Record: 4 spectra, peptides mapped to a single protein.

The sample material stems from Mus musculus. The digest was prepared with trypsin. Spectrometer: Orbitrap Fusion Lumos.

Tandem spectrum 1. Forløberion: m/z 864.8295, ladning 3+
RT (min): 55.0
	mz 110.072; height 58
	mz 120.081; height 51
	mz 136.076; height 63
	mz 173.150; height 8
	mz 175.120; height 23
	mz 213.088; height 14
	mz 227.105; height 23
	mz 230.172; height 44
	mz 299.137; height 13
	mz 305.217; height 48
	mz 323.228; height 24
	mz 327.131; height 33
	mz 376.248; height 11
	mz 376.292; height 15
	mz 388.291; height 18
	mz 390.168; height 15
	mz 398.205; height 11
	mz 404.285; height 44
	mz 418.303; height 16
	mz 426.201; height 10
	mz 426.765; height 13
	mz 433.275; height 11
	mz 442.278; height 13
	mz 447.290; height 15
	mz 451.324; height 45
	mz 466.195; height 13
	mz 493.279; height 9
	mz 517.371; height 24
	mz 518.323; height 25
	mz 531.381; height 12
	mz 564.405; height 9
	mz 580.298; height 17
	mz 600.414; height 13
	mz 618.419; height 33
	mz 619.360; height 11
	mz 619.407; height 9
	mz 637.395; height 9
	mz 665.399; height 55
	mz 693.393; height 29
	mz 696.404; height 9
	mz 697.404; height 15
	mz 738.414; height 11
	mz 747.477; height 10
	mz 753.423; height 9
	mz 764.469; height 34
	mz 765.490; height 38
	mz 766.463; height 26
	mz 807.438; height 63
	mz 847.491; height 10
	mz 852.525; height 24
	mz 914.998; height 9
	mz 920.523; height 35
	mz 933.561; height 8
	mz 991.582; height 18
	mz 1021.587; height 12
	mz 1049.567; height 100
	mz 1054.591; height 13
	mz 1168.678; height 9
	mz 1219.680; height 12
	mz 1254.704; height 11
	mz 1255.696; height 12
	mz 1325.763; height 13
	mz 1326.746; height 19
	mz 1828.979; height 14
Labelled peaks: imm. F 120.081; imm. Y 136.076; y1 175.120; whole tag 305.217; a1 376.292; internal PEY 390.168; b1 404.285; y5(2+) 426.765; b2 517.371; b3-18 600.414; b3 618.419; b4-18 747.477; b4 765.490; y5 852.525; b6 991.582; y7 1054.591; y9 1254.704
Candidate: [+304.2071]-VLTFPEYIASLSDSGTK[+304.2071]R
ID confidence: high
Runners-up: none close

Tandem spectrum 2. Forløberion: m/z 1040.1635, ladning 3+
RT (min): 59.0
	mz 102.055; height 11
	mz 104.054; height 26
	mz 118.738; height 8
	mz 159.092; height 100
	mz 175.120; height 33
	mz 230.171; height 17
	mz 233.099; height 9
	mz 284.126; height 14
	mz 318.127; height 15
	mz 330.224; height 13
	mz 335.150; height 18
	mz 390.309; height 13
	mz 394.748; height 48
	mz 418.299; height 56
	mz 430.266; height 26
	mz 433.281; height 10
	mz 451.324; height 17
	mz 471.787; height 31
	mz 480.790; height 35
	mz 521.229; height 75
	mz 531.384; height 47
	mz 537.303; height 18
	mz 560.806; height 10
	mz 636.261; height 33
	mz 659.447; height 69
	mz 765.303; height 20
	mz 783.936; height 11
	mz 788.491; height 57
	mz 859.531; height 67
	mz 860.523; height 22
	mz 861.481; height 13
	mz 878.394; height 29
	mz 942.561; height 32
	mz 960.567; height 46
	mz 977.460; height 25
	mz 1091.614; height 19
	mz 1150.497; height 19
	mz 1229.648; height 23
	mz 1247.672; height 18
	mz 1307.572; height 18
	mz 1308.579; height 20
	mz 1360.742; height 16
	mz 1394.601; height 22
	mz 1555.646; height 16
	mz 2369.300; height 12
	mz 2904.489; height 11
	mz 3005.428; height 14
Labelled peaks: imm. E 102.055; imm. M 104.054; imm. W 159.092; y1 175.120; y2-17 318.127; y2 335.150; a1 390.309; b1 418.299; y3 521.229; b2 531.384; y4 636.261; b3 659.447; y5 765.303; b4 788.491; b5 859.531; y6 878.394; b6-18 942.561; b6 960.567; y7 977.460; b7 1091.614; b9-18 1247.672; y11 1307.572; y11 13C 1308.579; b10-18 1360.742; y12 1394.601
Candidate: [+304.2071]-LLQEATMSSLWC[+57.0215]SGTGDVIEDWC[+57.0215]R
ID confidence: very high
Runners-up: none close

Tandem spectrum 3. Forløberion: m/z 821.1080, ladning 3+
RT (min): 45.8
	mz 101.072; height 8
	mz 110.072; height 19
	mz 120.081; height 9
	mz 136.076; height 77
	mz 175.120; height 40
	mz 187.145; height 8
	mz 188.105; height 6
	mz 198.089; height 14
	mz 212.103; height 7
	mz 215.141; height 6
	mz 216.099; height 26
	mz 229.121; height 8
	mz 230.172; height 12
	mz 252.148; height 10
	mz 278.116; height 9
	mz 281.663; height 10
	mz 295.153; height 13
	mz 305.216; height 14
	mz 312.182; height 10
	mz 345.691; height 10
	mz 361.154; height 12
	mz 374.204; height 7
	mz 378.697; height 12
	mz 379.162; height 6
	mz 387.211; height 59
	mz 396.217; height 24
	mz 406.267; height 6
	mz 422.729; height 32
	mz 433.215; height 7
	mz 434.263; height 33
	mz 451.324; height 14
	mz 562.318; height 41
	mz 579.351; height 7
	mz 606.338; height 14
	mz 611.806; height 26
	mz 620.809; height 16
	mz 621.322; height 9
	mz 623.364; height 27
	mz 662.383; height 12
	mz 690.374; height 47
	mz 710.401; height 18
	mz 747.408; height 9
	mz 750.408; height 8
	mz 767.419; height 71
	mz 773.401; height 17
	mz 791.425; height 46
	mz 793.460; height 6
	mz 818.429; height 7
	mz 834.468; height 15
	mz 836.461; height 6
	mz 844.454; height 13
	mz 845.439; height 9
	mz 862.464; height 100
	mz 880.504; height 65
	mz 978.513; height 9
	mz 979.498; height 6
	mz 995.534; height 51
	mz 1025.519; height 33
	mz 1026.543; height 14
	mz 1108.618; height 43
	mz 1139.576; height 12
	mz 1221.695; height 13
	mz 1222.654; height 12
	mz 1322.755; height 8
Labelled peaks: imm. Q 101.072; imm. H 110.072; imm. Y 136.076; y1 175.120; internal TL-28 187.145; internal NT-28 188.105; internal NT-18 198.089; internal TL 215.141; internal NT 216.099; internal LD 229.121; internal YN 278.116; y2-17 295.153; whole tag 305.216; y2 312.182; internal YNT-18 361.154; internal YNT 379.162; a1 406.267; b1 434.263; b2 562.318; y5-17 606.338; y5 623.364; a3 662.383; b3 690.374; y6 710.401; y7 767.419; b4-18 773.401; b4 791.425; a5 834.468; b5-18 844.454; b5-17 845.439; b5 862.464; y8 880.504; y9-17 978.513; y9 995.534; b6 1025.519; y10 1108.618; b7 1139.576; y11 1221.695; y12 1322.755
Candidate: [+304.2071]-EQQTAYNTLLDLGSPTLHR
ID confidence: very high
Runners-up: none close

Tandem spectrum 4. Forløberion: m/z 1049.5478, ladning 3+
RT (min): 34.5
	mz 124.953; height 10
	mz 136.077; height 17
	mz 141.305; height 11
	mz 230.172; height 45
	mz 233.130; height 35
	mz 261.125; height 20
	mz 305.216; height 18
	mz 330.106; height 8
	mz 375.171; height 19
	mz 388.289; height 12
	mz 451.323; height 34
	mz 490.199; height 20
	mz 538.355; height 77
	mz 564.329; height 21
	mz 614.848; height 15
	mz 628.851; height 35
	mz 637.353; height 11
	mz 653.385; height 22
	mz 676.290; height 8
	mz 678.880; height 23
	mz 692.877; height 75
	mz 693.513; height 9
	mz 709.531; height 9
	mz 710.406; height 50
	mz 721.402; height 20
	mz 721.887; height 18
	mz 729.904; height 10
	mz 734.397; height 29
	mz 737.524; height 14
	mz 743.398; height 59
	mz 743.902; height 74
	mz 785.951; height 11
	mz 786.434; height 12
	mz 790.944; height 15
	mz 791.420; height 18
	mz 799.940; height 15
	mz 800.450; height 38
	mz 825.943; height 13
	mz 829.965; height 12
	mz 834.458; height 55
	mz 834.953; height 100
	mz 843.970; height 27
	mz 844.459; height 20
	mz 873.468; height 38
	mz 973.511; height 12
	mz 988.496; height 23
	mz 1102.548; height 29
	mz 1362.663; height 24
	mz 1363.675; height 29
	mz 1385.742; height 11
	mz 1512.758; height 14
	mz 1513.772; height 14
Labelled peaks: imm. Y 136.077; internal PY-28 233.130; internal PY 261.125; whole tag 305.216; internal PYN 375.171; y1 451.323; internal PYND 490.199; y2 538.355; b4(2+) 564.329; b5(2+) 628.851; y3 653.385; b6(2+) 692.877; a1 709.531; y4 710.406; b7-18(2+) 734.397; b1 737.524; b7(2+) 743.398; b7(2+) 13C 743.902; b8-18(2+) 790.944; b8-17(2+) 791.420; b8(2+) 799.940; b9-18(2+) 834.458; b9-17(2+) 834.953; y5 873.468; y6 988.496; y7 1102.548; y9 1362.663; y9 13C 1363.675
Candidate: [+304.2071]-K[+304.2071]TC[+57.0215]EEQTLSVPYNDYGDSK[+304.2071]
ID confidence: very high
Runners-up: none close

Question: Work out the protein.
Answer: Astrotactin-1 (Astn1, Q61137).

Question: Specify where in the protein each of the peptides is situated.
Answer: VLTFPEYIASLSDSGTKR (915-932), LLQEATMSSLWCSGTGDVIEDWCR (989-1012), EQQTAYNTLLDLGSPTLHR (1180-1198), KTCEEQTLSVPYNDYGDSK (1282-1300).

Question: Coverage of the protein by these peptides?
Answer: 6%, that is 80 of 1302 residues.